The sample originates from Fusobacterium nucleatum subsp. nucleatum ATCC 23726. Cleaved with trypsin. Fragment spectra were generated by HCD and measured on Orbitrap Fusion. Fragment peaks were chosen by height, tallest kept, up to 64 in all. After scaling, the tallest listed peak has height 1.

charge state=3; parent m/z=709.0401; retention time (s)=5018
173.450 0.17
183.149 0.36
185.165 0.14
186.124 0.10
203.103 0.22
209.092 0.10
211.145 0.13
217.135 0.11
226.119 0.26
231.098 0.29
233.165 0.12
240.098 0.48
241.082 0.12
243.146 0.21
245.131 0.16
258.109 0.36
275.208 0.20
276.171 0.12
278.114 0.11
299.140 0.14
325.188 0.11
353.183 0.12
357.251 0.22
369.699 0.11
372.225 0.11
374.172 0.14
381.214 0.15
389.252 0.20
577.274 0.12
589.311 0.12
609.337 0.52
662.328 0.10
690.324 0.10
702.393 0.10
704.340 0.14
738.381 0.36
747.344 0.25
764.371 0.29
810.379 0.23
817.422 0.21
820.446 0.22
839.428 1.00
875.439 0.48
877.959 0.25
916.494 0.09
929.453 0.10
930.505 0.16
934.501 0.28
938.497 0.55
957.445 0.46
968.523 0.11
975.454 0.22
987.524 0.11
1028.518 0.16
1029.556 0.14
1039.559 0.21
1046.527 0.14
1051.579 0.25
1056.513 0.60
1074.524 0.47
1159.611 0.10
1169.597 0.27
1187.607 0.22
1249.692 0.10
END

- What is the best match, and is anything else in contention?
  EQLN[+0.9840]GREFVIVTEGYNKK
Probability correct: 99%
Other possibilities: -

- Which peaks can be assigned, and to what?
  TE-CO internal: 203.103
TE internal: 231.098
b2-H2O: 240.098
b2-NH3: 241.082
NK internal: 243.146
b2: 258.109
y2: 275.208
YN internal: 278.114
b3-H2O: 353.183
y3-NH3: 372.225
y3: 389.252
y5: 609.337
y6: 738.381
b7-H2O: 810.379
y14^2+: 820.446
y7: 839.428
y15^2+: 877.959
y16^2+: 934.501
y8: 938.497
b8-H2O: 957.445
b8: 975.454
a9: 1046.527
y9: 1051.579
b9-H2O: 1056.513
b9: 1074.524
a10: 1159.611
b10-H2O: 1169.597
b10: 1187.607

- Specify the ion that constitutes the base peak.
  m/z 839.428 corresponds to y7, i.e. the last 7 residues (TEGYNKK), charge 1+.

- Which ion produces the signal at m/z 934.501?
  That's y16^2+ at m/z 934.501, in other words the last 16 residues (LNGREFVIVTEGYNKK), charge 2+.

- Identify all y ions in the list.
  y2, y3, y5, y6, y7, y8, y9, y14, y15 and y16.